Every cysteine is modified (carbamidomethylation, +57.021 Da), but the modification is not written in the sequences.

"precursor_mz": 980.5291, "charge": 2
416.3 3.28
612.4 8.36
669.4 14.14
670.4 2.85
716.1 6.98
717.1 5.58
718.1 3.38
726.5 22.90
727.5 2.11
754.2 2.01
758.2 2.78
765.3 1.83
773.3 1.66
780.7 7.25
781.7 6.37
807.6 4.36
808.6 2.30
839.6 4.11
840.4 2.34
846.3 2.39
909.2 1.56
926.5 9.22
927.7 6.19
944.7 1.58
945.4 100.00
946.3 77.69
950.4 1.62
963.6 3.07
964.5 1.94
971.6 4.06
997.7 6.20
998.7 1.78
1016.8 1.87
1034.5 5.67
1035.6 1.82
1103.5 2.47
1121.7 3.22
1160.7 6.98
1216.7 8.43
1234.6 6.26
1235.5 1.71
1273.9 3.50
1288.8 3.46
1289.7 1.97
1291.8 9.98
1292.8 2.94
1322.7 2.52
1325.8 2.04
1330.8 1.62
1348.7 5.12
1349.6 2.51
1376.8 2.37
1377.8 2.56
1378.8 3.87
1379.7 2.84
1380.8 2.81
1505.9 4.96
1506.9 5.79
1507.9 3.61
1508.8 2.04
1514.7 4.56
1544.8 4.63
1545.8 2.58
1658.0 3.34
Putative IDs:
1. AVVVSDTGAYASLGGPVLQR - confident, 99%
Calculated monoisotopic mass: 1959.0425 Da | Precursor mass error: +0.6 ppm | Bonds covered: 10 of 19 | Measured neutral mass: 1959.044 Da | Order not fixed by the main ion series: A1-T7, G8-A9, P16-V17, Q19-R20
Assigned peaks: 945.4 (y(19)^2+ or b(10)-H2O), 726.5 (y(7)), 669.4 (y(6)), 1291.8 (b(14)), 926.5 (y(9)), 1216.7 (b(13)-H2O), 612.4 (y(5)), 1160.7 (y(11)), 1234.6 (b(13)), 997.7 (y(10)), 927.7 (y(9) M+1), 1034.5 (b(11)), 1348.7 (b(15)), 1544.8 (b(17)), 839.6 (y(8)), 971.6 (precursor-H2O^2+), 1288.8 (y(13)), 1658.0 (b(18)), 416.3 (y(3)), 1121.7 (b(12)), 963.6 (b(10)), 1292.8 (b(14) M+1), 670.4 (y(6) M+1), 1545.8 (b(17) M+1), 1349.6 (b(15) M+1), 1103.5 (b(12)-H2O), 840.4 (y(8) M+1), 727.5 (y(7) M+1), 1289.7 (y(13) M+1), 964.5 (b(10) M+1), 1035.6 (b(11) M+1), 998.7 (y(10) M+1), 1235.5 (b(13) M+1), 1330.8 (b(15)-H2O)

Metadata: The biological material was derived from Eubacterium limosum. Digestion enzyme: trypsin. Instrument used: Orbitrap Fusion. Low-resolution MS/MS; allow 0.5 m/z on fragment masses.